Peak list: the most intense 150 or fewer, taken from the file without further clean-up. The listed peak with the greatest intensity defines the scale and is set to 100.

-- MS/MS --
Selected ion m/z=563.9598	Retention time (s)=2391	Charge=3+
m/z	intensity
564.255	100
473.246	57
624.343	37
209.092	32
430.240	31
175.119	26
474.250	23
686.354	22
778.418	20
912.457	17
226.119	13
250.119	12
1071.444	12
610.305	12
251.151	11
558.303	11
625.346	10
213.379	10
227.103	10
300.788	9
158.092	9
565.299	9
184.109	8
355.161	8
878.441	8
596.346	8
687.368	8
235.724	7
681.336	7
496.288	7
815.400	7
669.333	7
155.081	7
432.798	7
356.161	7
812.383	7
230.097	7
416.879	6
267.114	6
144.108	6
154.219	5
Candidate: RPLEQPGPEQQPSAR
ID confidence: very high
Chemical formula: C71H116N24O24 | Calculated monoisotopic mass: 1688.8594 Da | Precursor mass error: -1.1 ppm | Cleavages seen: 8 of 14 | Taxon: Rattus norvegicus | Order not shown by the fragments: R1-E4, P6-G7, P12-A14
Labelled peaks: 155.08 is internal PG, 158.09 is y1-17, 175.12 is y1, 209.09 is internal PE-18, 226.12 is internal QP, 227.10 is internal PE, 355.16 is internal EQP, 430.24 is y4, 496.29 is b4, 558.30 is y5, 565.30 is internal PLEQP, 624.34 is b5, 625.35 is b5 isotope, 669.33 is y6-17, 686.35 is y6, 778.42 is b7, 815.40 is y7, 912.46 is y8

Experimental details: Material from Rattus norvegicus was analysed. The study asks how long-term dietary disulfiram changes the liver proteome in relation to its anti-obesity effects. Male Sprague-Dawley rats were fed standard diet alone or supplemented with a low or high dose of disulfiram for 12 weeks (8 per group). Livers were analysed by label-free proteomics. Experimental condition: strain: Sprague-Dawley; material: liver; treatment: none (standard diet alone); dose: 0 mg/kg body weight; medium: standard diet; time: 12 weeks. For digestion, trypsin was used. The mass spectrometer used was Q Exactive, with HCD as the fragmentation method.